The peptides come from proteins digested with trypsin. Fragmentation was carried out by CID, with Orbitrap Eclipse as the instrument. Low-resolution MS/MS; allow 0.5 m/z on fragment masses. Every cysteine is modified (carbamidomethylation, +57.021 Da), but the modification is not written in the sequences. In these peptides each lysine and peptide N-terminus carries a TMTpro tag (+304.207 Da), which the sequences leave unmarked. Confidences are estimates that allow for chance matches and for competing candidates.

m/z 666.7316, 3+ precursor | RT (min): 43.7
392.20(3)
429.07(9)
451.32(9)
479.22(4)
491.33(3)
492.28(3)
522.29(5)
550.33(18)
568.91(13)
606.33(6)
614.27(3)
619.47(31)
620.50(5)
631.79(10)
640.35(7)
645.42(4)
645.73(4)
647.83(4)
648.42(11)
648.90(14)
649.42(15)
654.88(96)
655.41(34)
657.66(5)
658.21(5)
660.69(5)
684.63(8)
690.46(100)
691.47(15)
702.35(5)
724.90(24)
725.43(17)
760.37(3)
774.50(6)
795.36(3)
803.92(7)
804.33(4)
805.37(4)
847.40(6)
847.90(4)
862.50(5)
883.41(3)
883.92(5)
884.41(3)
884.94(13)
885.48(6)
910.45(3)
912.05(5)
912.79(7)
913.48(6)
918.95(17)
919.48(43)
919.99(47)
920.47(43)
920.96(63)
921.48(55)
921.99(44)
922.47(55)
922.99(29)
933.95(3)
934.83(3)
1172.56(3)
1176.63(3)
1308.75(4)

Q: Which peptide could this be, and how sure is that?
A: SSAPGKGDAPAK 99%

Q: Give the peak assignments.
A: 392.20 (b_1), 451.32 (y_1 or a_2), 479.22 (b_2), 550.33 (b_3), 568.91 (b_6++), 619.47 (y_3), 620.50 (y_3 M+1), 647.83 (y_7++), 654.88 (b_8++), 690.46 (y_4), 691.47 (y_4 M+1), 724.90 (y_9++), 760.37 (y_10++), 774.50 (b_11++), 803.92 (y_11++), 805.37 (y_5), 862.50 (y_6), 1308.75 (b_8)

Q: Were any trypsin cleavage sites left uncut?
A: missed=1; after K6.

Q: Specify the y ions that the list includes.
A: y3, y4, y5, y6, y7, y9, y10 and y11.

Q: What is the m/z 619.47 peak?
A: m/z 619.47, ion y_3, the last 3 residues (PAK), charge 1+.